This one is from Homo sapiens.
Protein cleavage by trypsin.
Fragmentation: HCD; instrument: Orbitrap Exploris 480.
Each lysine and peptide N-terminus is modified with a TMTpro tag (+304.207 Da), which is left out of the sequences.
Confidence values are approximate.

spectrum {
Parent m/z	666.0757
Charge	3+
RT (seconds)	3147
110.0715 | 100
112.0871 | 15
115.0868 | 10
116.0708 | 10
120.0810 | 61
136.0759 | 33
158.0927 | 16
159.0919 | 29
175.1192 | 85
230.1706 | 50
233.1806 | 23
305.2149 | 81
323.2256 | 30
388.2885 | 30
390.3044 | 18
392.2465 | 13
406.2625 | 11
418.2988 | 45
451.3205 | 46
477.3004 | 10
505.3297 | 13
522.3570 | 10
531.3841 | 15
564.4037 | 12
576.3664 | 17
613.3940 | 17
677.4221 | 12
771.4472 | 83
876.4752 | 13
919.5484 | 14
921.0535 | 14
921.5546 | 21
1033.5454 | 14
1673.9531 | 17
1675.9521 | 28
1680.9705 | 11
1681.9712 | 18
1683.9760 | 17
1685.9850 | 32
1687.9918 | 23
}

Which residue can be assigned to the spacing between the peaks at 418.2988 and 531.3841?
The difference is 113.0853, which corresponds to leucine or isoleucine (L/I), residue mass 113.0841.

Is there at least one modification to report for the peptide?
No reportable modification.

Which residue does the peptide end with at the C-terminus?
Arginine, R.

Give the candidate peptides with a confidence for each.
LLKFDQLNIQR
Est. probability: 99%

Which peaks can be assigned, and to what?
y1 = 175.1192, y6 = 771.4472, y8 = 1033.5454, b1 = 418.2988, b2 = 531.3841, b5^2 = 613.3940, b6^2 = 677.4221, y1-NH3 = 158.0927, a1 = 390.3044, immonium R-NH3 = 112.0871, immonium F = 120.0810, whole tag = 305.2149

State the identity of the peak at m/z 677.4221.
The peak at m/z 677.4221 is the ion b6^2, which here means the first 6 residues (LLKFDQ), charge 2+.